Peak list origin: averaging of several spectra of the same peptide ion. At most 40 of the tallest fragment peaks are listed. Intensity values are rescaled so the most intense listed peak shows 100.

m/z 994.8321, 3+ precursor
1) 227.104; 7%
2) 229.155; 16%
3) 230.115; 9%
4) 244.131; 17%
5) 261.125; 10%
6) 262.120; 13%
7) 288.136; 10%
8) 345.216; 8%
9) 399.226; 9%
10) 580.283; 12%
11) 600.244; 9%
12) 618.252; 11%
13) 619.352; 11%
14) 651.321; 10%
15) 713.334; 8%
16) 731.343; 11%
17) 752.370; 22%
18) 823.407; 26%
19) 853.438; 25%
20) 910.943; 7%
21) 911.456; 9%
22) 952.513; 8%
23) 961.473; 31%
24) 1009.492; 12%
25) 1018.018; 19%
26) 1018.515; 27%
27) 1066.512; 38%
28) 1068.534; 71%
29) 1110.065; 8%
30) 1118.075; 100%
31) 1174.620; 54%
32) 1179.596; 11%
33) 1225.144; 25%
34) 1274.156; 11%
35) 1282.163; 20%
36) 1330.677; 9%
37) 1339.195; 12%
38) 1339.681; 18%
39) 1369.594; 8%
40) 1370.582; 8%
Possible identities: {"ASFNNTIVTITDRQGNALGWATAGGSGFR": "99%"}
Modified residues: none | Molecular formula: C129H200N40O42 | Monoisotopic mass: 2981.4744 Da | Intensity explained: 84% | Bond coverage: 17 of 28 | From protein: Small ribosomal subunit protein uS11 (rpsK, P0A7R9) | Protein positions: 25-53 | Species: Escherichia coli
Labelled peaks: 230.115 int TAG | 244.131 int ATA | 262.120 int FN | 288.136 b3-H2O | 580.283 y6 | 618.252 b6-NH3 | 651.321 y7 | 731.343 b7-NH3 | 752.370 y8 | 823.407 y9 | 853.438 y17²⁺ | 910.943 y18²⁺ | 911.456 y18²⁺+i | 961.473 y19²⁺ | 1009.492 y10 | 1018.018 y20²⁺ | 1018.515 y20²⁺+i | 1066.512 y11 | 1068.534 y21²⁺ | 1118.075 y22²⁺ | 1174.620 y23²⁺ | 1179.596 y12 | 1225.144 y24²⁺ | 1282.163 y25²⁺ | 1330.677 y26-NH3²⁺ | 1339.195 y26²⁺ | 1339.681 y26²⁺+i

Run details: The sample analysed here came from Escherichia coli. Precursor fragmentation: HCD.